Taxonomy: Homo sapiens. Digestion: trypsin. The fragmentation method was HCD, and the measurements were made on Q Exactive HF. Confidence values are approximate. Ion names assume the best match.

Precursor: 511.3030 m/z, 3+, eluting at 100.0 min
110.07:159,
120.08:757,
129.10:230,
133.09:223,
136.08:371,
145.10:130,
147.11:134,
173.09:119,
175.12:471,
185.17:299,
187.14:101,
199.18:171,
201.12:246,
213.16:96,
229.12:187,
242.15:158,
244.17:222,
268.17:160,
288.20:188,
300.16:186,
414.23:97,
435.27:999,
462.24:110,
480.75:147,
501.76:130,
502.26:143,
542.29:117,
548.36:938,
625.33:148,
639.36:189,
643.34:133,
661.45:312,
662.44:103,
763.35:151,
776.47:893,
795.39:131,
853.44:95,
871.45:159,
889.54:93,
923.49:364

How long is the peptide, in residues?
It contains 13 residues.

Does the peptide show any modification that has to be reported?
Negative.

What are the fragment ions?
{"y1 +R": 175.12, "y2 +L": 288.20, "y3 +F": 435.27, "y4 +L": 548.36, "y6 +DI": 776.47, "y7 +L": 889.54, "b2 +AT": 173.09, "b4 +IQ": 414.23, "b5 +Q": 542.29, "b6 +T": 643.34, "b8 +LD": 871.45, "b3-H2O": 268.17, "b6-H2O": 625.33, "b8-H2O": 853.44, "a2": 145.10, "internal LD-CO": 201.12, "internal LD": 229.12, "internal IQ": 242.15, "imm F": 120.08}

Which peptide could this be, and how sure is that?
ATIQQTLDILFLR
Est. probability: 99%